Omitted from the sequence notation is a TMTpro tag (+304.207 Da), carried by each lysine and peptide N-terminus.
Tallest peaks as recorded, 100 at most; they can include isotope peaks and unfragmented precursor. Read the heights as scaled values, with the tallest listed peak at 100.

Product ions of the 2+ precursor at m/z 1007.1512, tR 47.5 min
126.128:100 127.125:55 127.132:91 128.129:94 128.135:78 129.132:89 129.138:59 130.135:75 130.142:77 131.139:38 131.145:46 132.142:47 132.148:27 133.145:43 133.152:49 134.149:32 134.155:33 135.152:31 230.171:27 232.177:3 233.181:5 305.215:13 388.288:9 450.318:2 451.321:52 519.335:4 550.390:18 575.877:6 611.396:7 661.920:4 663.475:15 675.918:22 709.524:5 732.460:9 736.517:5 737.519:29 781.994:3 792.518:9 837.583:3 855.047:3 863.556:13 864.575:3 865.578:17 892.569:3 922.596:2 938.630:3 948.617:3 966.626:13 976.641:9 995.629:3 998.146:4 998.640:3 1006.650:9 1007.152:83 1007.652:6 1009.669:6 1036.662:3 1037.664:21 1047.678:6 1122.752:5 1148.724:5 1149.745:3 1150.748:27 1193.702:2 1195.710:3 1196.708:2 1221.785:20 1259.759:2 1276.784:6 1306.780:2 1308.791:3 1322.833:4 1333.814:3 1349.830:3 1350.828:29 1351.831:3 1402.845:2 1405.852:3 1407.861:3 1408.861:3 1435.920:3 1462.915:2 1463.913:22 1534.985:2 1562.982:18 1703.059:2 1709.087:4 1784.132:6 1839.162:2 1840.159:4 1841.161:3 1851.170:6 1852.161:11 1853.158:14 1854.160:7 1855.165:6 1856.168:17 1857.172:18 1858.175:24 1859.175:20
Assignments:
  451.321 y1 +K
  550.390 y2 +V
  663.475 y3 +L
  792.518 y4 +E
  863.556 y5 +A
  976.641 y6 +L
  1047.678 y7 +A
  1148.724 y8 +T
  1276.784 y9 +Q
  737.519 b1 +K
  865.578 b2 +Q
  966.626 b3 +T
  1037.664 b4 +A
  1150.748 b5 +L
  575.877 b5 2+
  1221.785 b6 +A
  611.396 b6 2+
  1350.828 b7 +E
  675.918 b7 2+
  1463.913 b8 +L
  732.460 b8 2+
  1562.982 b9 +V
  781.994 b9 2+
  1259.759 y9-NH3
  948.617 b3-H2O
  1333.814 b7-NH3
  709.524 a1
  837.583 a2
  938.630 a3
  1009.669 a4
  1122.752 a5
  1322.833 a7
  1435.920 a8
  1534.985 a9
  998.146 prec-H2O 2+
  1007.152 prec 2+
  305.215 intact tag
  126.128 reporter
  127.125 reporter
  127.132 reporter
  128.129 reporter
  128.135 reporter
  129.132 reporter
  129.138 reporter
  130.135 reporter
  130.142 reporter
  131.139 reporter
  131.145 reporter
  132.142 reporter
  132.148 reporter
  133.145 reporter
  133.152 reporter
  134.149 reporter
  134.155 reporter
  135.152 reporter
  998.640 prec-H2O 2+ isotope
  1007.652 prec 2+ isotope
  1351.831 b7 isotope
Sequence: KQTALAELVK
Match probability: 99%
Modified residues: only the fixed ones
Elemental formula: C73[13C]21H164N16[15N]6O24
Theoretical neutral mass: 2012.2815 Da
Error: +3.1 ppm
Matched intensity: 86%
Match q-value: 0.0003
Protein match: Albumin (Alb, P07724)
Neutral mass: 2012.288 Da

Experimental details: Taxonomy: Mus musculus. Sample details: run type: fraction series; material: white adipose tissue; fraction: basic pH reverse phase fraction 40. The peptides come from proteins digested with trypsin. Acquisition: HCD on Q Exactive HF.